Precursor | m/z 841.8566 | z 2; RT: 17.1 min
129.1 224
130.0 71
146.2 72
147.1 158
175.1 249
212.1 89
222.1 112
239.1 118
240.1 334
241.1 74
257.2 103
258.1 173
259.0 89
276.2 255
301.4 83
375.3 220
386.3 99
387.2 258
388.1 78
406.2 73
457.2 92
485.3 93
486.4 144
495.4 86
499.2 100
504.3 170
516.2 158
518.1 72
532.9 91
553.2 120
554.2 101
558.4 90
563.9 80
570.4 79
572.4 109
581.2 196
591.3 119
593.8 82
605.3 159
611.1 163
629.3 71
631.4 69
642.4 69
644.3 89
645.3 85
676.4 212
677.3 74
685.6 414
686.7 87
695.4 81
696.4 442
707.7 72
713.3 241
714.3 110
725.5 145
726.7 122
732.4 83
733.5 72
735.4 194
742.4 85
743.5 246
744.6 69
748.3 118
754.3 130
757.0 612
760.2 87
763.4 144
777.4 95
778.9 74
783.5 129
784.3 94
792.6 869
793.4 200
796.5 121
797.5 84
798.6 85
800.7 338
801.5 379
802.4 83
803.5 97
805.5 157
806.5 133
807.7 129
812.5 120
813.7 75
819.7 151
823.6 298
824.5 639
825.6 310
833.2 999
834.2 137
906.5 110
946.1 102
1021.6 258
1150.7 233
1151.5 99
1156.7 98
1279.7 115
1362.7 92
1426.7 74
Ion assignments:
y1 +K	147.1
y2 +E	276.2
y3 +V	375.3
y4 +E	504.3
y5 +T	605.3
y6 +A	676.4
y7 +E	805.5
y8 +T	906.5
y9 +D	1021.6
y10 +E	1150.7
y11 +E	1279.7
y12 +M[Oxidation]	1426.7
b2 +QQ	257.2
b6	777.4
y4-H2O	486.4
y11-H2O(2+)	631.4
b2-H2O	239.1
b2-NH3	240.1
b3-H2O	386.3
b3-NH3	387.2
b4-NH3	516.2
b5-H2O	644.3
b6-NH3	760.2
prec-H2O(2+)	833.2
b3-NH3 13C	388.1
y6 13C	677.3
y10 13C	1151.5
ID: QQM[Oxidation]EEDTEATEVEK
How sure: 99%
Modified residues: oxidation on M3; Formula: C66H107N17O32S; Error: -0.1 ppm; Explained intensity: 30%; Cleavages seen: 12 of 13; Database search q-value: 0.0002; Source protein: Serine aminopeptidase S33 domain-containing protein (TGME49_286580, S8F5C0); Residues: 111-124; Protein's organism: Toxoplasma gondii; Precursor neutral mass: 1681.699 Da; Stretches of unproven order: none

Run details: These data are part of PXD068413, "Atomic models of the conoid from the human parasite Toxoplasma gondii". The sample comes from Toxoplasma gondii. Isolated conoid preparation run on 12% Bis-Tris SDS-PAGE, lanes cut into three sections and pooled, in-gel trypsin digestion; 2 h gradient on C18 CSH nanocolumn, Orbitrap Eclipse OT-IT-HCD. For digestion, trypsin was used. Instrument = Orbitrap Eclipse. Low-resolution MS/MS; allow 0.5 m/z on fragment masses.